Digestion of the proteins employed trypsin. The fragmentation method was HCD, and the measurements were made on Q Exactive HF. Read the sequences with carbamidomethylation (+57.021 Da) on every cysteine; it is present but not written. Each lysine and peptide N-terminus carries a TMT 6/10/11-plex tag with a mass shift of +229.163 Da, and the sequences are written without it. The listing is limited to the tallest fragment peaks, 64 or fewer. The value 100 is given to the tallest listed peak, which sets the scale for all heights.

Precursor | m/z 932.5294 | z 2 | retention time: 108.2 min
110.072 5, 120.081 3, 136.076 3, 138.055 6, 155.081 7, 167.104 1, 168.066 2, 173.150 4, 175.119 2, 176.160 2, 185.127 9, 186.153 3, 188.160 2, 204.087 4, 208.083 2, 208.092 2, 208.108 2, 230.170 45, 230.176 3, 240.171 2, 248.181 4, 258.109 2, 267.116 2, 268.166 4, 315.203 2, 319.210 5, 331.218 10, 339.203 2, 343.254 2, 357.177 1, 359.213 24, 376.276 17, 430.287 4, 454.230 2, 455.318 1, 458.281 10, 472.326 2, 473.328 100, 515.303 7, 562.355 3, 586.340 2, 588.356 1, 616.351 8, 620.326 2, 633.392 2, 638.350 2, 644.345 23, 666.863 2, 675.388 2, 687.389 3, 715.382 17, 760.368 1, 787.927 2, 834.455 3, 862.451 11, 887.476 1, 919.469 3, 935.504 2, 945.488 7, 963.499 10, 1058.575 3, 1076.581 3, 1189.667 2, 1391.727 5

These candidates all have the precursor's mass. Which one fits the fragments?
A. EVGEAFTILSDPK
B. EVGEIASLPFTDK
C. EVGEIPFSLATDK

Answer: A, EVGEAFTILSDPK. Matched b and y ions: 14 for A, 6 for B and 6 for C.

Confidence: very high, 99%
Fragment matches: {"120.081": "F immonium", "230.170": "whole tag", "258.109": "internal-GEA", "331.218": "a1+", "357.177": "internal-VGEA", "359.213": "b1+", "376.276": "y1+", "430.287": "a2+", "455.318": "y2-H2O+", "458.281": "b2+", "473.328": "y2+", "515.303": "b3+", "588.356": "y3+", "616.351": "a4+", "644.345": "b4+", "666.863": "y10-NH3++", "675.388": "y4+", "687.389": "a5+", "715.382": "b5+", "834.455": "a6+", "862.451": "b6+", "935.504": "a7+", "945.488": "b7-H2O+", "963.499": "b7+", "1058.575": "b8-H2O+", "1076.581": "b8+", "1189.667": "b9+", "1391.727": "b11+"}